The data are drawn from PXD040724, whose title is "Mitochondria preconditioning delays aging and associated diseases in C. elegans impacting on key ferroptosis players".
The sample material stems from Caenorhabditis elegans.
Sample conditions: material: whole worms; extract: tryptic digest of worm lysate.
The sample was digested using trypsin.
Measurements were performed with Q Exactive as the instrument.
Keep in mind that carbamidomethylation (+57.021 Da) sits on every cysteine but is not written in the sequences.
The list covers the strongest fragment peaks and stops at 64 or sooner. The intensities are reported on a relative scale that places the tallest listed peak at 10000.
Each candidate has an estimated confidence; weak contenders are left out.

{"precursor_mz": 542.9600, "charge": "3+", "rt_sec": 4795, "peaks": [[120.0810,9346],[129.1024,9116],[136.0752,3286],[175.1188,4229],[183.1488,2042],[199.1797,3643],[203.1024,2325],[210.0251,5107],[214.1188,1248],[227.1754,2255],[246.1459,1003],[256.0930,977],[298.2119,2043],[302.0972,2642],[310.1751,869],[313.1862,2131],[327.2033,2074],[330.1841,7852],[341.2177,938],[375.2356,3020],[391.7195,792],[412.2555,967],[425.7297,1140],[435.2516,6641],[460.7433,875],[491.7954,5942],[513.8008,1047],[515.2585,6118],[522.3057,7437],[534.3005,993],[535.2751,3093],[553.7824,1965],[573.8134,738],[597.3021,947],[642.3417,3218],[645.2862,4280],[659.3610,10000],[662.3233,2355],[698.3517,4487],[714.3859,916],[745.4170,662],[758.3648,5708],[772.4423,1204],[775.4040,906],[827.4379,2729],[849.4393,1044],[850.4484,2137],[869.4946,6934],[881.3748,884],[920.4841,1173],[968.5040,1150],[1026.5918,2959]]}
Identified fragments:
175.1188  y1
375.2356  y3
522.3057  y4
659.3610  y5
330.1841  y5^2
772.4423  y6
869.4946  y7
435.2516  y7^2
491.7954  y8^2
642.3417  y11^2
645.2862  b7
758.3648  b8
968.5040  b10
302.0972  internal-DAD
120.0810  immonium F
Candidates, best first:
- GSAKDADLPLHFSIR, probability 99%
Chemical formula: C72H115N21O22
Calculated monoisotopic mass: 1625.8526 Da
Intensity explained: 51%
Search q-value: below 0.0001
Neutral mass: 1625.858 Da